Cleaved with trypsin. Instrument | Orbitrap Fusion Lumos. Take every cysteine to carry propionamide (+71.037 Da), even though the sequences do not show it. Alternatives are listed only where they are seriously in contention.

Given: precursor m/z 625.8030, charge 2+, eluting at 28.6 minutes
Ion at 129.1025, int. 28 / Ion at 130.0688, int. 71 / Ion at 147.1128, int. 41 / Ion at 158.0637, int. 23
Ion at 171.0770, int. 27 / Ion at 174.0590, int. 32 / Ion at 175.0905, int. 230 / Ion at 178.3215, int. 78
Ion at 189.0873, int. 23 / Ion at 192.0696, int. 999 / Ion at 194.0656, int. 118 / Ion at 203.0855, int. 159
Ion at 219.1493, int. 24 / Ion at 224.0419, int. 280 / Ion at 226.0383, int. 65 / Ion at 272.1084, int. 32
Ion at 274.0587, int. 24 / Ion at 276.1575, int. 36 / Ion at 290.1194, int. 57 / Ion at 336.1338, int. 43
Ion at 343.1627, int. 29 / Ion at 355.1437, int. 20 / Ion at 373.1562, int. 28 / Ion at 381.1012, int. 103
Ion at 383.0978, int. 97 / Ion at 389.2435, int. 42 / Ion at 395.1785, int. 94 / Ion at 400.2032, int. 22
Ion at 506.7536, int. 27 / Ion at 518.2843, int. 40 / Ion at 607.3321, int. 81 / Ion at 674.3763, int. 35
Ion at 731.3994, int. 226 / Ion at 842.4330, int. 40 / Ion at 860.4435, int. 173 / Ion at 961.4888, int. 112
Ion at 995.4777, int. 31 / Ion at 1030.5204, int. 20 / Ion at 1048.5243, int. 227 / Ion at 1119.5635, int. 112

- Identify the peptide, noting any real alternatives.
  MASTEGGVEIEK
Estimated probability: 99%
Other possibilities: none close

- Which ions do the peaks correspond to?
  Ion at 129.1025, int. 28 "y1-18" / Ion at 130.0688, int. 71 "?" / Ion at 147.1128, int. 41 "y1" / Ion at 158.0637, int. 23 "?"
Ion at 171.0770, int. 27 "ST-18 internal" / Ion at 174.0590, int. 32 "?" / Ion at 175.0905, int. 230 "a2" / Ion at 178.3215, int. 78 "?"
Ion at 189.0873, int. 23 "ST internal" / Ion at 192.0696, int. 999 "?" / Ion at 194.0656, int. 118 "?" / Ion at 203.0855, int. 159 "b2"
Ion at 219.1493, int. 24 "?" / Ion at 224.0419, int. 280 "?" / Ion at 226.0383, int. 65 "?" / Ion at 272.1084, int. 32 "b3-18"
Ion at 274.0587, int. 24 "?" / Ion at 276.1575, int. 36 "y2" / Ion at 290.1194, int. 57 "b3" / Ion at 336.1338, int. 43 "?"
Ion at 343.1627, int. 29 "EGGV internal" / Ion at 355.1437, int. 20 "?" / Ion at 373.1562, int. 28 "b4-18" / Ion at 381.1012, int. 103 "?"
Ion at 383.0978, int. 97 "?" / Ion at 389.2435, int. 42 "y3" / Ion at 395.1785, int. 94 "?" / Ion at 400.2032, int. 22 "?"
Ion at 506.7536, int. 27 "?" / Ion at 518.2843, int. 40 "y4" / Ion at 607.3321, int. 81 "?" / Ion at 674.3763, int. 35 "y6"
Ion at 731.3994, int. 226 "y7" / Ion at 842.4330, int. 40 "y8-18" / Ion at 860.4435, int. 173 "y8" / Ion at 961.4888, int. 112 "y9"
Ion at 995.4777, int. 31 "?" / Ion at 1030.5204, int. 20 "y10-18" / Ion at 1048.5243, int. 227 "y10" / Ion at 1119.5635, int. 112 "y11"

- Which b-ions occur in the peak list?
  b2 and b3.

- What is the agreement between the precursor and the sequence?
  Since the calculated m/z is 625.8003, the error works out to +4.3 ppm.

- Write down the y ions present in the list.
  y1, y2, y3, y4, y6, y7, y8, y9, y10 and y11.